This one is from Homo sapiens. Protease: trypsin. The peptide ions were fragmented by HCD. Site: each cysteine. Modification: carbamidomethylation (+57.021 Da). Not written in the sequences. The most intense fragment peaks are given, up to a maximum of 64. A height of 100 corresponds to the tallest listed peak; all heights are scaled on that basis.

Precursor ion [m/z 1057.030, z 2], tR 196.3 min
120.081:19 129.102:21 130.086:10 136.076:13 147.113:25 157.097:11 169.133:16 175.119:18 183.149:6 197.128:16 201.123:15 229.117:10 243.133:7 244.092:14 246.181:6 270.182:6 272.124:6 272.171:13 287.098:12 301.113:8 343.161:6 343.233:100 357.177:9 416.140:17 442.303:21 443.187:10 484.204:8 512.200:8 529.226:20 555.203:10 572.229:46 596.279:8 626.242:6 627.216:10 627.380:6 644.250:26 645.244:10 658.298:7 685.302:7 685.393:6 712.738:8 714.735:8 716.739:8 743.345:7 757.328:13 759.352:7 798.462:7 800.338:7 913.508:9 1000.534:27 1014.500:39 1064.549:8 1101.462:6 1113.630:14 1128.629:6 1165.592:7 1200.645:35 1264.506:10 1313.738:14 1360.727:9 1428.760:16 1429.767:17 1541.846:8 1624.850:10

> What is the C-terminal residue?
K, lysine.

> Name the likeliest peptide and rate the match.
1) (+43.01)-LDGNELDLSLSDLNEVPVK | 99%

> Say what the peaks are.
129.10 a1+, 130.09 y1-NH3+, 147.11 y1+, 157.10 b1+, 169.13 int(VP-CO), 197.13 int(VP), 201.12 int(LS), 229.12 int(LD), 243.13 int(EL), 244.09 int(NE), 246.18 y2+, 272.12 b2+, 287.10 int(DGN), 301.11 int(GNE), 343.16 int(DLN), 343.23 y3+, 357.18 int(NEL), 416.14 int(DGNE), 442.30 y4+, 443.19 b4+, 555.20 b5-NH3+, 572.23 b5+, 685.30 b6+, 685.39 y6+, 798.46 y7+, 800.34 b7+, 913.51 y8+, 1000.53 y9+, 1113.63 y10+, 1200.65 y11+, 1313.74 y12+, 1428.76 y13+, 1429.77 y13+ M+1, 1541.85 y14+

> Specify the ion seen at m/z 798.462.
Assignment for m/z 798.462: y7+, i.e. the last 7 residues (LNEVPVK), charge 1+.

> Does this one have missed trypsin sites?
Zero.